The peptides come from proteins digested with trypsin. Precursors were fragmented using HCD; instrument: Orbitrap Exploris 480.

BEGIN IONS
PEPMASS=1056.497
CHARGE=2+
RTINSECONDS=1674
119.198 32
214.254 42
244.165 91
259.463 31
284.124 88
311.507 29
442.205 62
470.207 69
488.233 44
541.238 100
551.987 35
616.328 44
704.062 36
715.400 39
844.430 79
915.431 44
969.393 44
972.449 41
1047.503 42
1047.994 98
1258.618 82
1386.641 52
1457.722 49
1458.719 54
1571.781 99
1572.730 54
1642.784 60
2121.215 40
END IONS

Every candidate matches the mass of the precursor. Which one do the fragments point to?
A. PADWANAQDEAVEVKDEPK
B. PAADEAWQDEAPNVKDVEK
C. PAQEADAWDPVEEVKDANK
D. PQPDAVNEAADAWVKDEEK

It's A: PADWANAQDEAVEVKDEPK.

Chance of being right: 99%
Peak labels: 244.165 (y2), 488.233 (y4), 616.328 (y5), 715.400 (y6), 844.430 (y7), 1258.618 (y11), 1457.722 (y13), 1571.781 (y14), 1642.784 (y15), 972.449 (y17++), 284.124 (b3), 470.207 (b4), 541.238 (b5), 969.393 (b9), 442.205 (a4), 1047.503 (precursor-H2O++), 1047.994 (precursor-NH3++), 1458.719 (y13 13C)